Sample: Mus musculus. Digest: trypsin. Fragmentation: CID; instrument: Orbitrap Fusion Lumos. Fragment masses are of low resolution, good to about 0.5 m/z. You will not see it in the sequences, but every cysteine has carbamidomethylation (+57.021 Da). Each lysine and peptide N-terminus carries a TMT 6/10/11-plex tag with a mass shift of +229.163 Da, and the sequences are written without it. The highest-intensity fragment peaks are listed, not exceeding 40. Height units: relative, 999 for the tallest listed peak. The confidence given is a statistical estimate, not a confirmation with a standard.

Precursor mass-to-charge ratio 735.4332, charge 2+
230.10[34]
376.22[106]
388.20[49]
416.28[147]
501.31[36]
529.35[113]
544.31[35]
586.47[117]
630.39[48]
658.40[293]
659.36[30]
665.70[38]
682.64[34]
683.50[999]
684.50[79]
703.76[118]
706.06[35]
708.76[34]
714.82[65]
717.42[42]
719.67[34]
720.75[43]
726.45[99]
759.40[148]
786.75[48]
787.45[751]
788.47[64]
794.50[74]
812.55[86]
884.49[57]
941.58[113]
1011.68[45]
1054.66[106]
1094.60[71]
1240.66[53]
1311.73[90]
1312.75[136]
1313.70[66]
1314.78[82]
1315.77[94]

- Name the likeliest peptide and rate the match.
  GEIEEPPLK (confidence 0.99)

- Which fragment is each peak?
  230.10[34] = unknown
376.22[106] = y1
388.20[49] = a2
416.28[147] = b2
501.31[36] = a3
529.35[113] = b3
544.31[35] = unknown
586.47[117] = y3
630.39[48] = a4
658.40[293] = b4
659.36[30] = b4+i
665.70[38] = unknown
682.64[34] = unknown
683.50[999] = y4
684.50[79] = y4+i
703.76[118] = unknown
706.06[35] = unknown
708.76[34] = unknown
714.82[65] = unknown
717.42[42] = unknown
719.67[34] = unknown
720.75[43] = unknown
726.45[99] = parent-H2O²⁺
759.40[148] = a5
786.75[48] = unknown
787.45[751] = b5
788.47[64] = b5+i
794.50[74] = y5-H2O
812.55[86] = y5
884.49[57] = b6
941.58[113] = y6
1011.68[45] = unknown
1054.66[106] = y7
1094.60[71] = b8
1240.66[53] = unknown
1311.73[90] = unknown
1312.75[136] = unknown
1313.70[66] = unknown
1314.78[82] = unknown
1315.77[94] = unknown

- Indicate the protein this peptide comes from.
  Triadin (Trdn, E9Q9K5), residues 132 to 140.

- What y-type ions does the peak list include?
  y1, y3, y4, y5, y6 and y7.

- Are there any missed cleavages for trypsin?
  No site was missed.